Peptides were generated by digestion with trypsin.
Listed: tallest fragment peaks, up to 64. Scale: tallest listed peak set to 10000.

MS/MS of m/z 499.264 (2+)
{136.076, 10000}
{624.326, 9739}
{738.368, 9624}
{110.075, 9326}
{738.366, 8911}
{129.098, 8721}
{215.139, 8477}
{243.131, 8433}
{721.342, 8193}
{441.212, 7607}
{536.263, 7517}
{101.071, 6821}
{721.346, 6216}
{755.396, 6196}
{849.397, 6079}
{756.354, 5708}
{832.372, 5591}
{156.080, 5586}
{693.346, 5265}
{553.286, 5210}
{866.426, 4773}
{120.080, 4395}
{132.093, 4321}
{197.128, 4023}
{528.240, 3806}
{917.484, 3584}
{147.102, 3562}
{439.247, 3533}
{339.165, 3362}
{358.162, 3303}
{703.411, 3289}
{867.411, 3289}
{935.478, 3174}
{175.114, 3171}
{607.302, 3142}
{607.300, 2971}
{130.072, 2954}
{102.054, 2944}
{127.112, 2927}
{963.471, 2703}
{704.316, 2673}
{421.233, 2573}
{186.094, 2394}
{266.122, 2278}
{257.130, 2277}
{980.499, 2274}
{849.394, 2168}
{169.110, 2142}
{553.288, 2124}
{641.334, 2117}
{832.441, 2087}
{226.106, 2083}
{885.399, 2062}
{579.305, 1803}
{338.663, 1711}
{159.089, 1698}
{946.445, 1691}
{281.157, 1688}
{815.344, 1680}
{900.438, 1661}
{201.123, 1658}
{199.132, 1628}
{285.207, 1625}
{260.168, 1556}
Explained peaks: no ion series assigned
Possible sequences: none found